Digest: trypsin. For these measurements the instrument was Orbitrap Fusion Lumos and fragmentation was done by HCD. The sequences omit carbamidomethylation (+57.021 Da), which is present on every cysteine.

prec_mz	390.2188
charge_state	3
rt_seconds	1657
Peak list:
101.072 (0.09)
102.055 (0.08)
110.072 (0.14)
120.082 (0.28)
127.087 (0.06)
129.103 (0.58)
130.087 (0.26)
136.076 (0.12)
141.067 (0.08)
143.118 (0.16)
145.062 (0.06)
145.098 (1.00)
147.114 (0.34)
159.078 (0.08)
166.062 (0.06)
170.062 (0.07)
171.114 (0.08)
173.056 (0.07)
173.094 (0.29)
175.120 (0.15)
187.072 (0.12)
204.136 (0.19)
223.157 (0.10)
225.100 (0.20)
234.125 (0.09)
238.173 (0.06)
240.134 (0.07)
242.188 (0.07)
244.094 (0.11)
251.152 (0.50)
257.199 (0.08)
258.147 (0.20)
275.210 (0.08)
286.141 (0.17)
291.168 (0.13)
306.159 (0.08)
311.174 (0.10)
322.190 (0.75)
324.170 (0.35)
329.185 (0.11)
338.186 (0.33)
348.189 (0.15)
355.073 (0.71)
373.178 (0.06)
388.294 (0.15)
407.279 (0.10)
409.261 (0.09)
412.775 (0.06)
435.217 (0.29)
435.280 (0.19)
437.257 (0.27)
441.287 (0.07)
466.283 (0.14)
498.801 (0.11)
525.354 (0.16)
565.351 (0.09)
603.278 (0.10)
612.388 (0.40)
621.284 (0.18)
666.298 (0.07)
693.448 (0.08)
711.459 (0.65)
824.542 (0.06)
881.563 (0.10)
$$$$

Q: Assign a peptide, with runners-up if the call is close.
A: IHAIIGESGSGK
Confidence: secure, 99%
Could also be: none

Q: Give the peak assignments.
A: [(147.11, "y1"), (204.14, "y2"), (291.17, "y3"), (348.19, "y4"), (435.22, "y5"), (621.28, "y7"), (251.15, "b2"), (322.19, "b3"), (435.28, "b4"), (129.10, "y1-H2O"), (130.09, "y1-NH3"), (603.28, "y7-H2O"), (223.16, "a2"), (407.28, "a4"), (102.06, "imm. E"), (110.07, "imm. H")]

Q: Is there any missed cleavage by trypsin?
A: Missed cleavages: none.